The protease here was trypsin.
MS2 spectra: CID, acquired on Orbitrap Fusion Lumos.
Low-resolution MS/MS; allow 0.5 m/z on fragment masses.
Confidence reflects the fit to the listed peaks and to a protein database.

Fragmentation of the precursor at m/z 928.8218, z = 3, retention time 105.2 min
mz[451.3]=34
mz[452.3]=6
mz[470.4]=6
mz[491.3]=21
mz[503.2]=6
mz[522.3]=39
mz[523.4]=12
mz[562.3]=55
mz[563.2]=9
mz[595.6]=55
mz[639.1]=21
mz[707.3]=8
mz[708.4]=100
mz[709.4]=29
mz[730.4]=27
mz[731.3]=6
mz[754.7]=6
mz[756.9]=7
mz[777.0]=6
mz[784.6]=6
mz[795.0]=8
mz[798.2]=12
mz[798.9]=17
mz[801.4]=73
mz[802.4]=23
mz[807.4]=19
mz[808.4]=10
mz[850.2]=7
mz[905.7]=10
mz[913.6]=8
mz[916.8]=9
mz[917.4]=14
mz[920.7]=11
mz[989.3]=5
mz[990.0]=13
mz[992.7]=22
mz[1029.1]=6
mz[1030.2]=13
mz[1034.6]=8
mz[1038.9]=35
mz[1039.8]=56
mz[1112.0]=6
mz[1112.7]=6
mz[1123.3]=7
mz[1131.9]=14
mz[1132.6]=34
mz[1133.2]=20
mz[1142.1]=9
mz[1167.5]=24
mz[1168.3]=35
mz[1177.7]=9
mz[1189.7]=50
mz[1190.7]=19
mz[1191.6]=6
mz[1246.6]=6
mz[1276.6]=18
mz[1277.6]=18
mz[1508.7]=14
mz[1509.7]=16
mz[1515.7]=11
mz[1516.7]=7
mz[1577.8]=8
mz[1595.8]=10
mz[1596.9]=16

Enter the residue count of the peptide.
Length: 21 residues.

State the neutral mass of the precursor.
A neutral mass of 2783.444 Da follows from (m/z − 1.00728) × 3.

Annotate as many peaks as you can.
451.3 [y(1)+ +K(tmtpro)]; 522.3 [y(2)+ +A]; 708.4 [y(3)+ +W]; 807.4 [y(4)+ +V]; 1189.7 [y(8)+]; 595.6 [y(8)++]; 1276.6 [y(9)+ +S]; 639.1 [y(9)++]; 992.7 [y(15)++]; 1112.0 [y(18)++ +PAA]; 491.3 [b(2)+ +(tmtpro)-SV]; 562.3 [b(3)+ +A]; 730.4 [b(5)+ +PA]; 801.4 [b(6)+ +A]; 1246.6 [b(10)+]; 1508.7 [b(12)+ +DF]; 754.7 [b(12)++]; 1595.8 [b(13)+ +S]; 798.2 [b(13)++]; 989.3 [b(17)++]; 1038.9 [b(18)++ +V]; 1131.9 [b(19)++ +W]; 1167.5 [b(20)++ +A]; 1030.2 [b(18)-H2O++]; 452.3 [y(1)+ isotope]; 523.4 [y(2)+ isotope]; 563.2 [b(3)+ isotope]; 709.4 [y(3)+ isotope]; 731.3 [b(5)+ isotope]; 802.4 [b(6)+ isotope]; 808.4 [y(4)+ isotope]; 1190.7 [y(8)+ isotope]; 1509.7 [b(12)+ isotope]

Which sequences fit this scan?
(tmtpro)-SVAPAAPTSC(cam)DFSPGDLVWAK(tmtpro) (99%)